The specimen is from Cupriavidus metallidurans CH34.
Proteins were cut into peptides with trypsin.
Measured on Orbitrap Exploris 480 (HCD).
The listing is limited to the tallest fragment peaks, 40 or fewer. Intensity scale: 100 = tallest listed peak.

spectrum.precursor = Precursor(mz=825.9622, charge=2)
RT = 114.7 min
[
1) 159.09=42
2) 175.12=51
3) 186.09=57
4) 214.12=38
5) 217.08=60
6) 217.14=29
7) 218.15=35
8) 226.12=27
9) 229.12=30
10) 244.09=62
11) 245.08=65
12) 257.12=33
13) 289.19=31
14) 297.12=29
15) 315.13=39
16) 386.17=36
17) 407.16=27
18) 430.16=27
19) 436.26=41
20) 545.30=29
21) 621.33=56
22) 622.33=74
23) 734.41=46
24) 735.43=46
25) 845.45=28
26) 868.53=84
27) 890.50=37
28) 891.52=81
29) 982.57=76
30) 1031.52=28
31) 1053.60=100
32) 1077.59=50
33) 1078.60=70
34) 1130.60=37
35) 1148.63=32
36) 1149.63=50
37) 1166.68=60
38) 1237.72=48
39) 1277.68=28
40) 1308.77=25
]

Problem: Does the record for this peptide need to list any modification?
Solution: No, none.

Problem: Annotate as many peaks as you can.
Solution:
1053.60	y9
868.53	y7
982.57	y8
1166.68	y10
175.12	y1
1237.72	y11
315.13	internal NEA
214.12	b2
386.17	internal NEAA
297.12	internal NEA-H2O
545.30	y4
1308.77	y12

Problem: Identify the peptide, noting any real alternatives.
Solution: VNEAALANPLLEQLR
How sure: confident, 99%
Competing matches: none found
Probable second peptide in the scan: DEQGAAWGVIGQFAAK, charge 2, m/z 824.41; its peaks: y2 218.15, b2 245.08, y3 289.19, b4 430.16, y4 436.26, y6 621.33, y9 890.50